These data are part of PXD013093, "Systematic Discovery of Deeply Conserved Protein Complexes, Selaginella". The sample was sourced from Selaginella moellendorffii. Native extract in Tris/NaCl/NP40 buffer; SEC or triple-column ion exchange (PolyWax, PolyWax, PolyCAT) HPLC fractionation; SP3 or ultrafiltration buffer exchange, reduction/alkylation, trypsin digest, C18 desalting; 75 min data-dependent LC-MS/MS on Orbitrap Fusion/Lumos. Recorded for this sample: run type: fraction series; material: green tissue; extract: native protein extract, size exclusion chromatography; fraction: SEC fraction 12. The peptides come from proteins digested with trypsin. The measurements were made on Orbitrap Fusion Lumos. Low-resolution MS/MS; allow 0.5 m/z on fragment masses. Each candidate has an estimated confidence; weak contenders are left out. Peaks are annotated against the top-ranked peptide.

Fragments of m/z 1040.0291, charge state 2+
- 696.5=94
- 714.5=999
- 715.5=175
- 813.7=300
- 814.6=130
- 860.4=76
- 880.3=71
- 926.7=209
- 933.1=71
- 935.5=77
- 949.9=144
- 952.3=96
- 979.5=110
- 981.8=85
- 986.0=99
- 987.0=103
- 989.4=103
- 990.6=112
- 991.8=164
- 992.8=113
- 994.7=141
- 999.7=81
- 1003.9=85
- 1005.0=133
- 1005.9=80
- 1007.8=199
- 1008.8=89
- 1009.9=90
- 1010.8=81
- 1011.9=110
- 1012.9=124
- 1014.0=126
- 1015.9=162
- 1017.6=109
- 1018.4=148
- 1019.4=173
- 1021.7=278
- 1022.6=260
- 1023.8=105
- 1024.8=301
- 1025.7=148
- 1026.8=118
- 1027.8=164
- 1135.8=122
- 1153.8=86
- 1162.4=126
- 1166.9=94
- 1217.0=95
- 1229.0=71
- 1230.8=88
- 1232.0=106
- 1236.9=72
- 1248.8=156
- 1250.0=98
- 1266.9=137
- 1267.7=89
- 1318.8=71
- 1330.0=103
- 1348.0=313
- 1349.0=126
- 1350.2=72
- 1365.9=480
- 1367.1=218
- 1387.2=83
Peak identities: y7 714.5, y8 813.7, y9 926.7, b12 1266.9, b13 1365.9, b12-H2O 1248.8, b6 or y7-H2O 696.5, y7 13C 715.5, y8 13C 814.6, b12 13C 1267.7, b13 13C 1367.1
Proposed peptides:
#1 FSM[Oxidation]QDAGSSLLLVPGLEGNK | 60%
Neutral mass: 2078.044 Da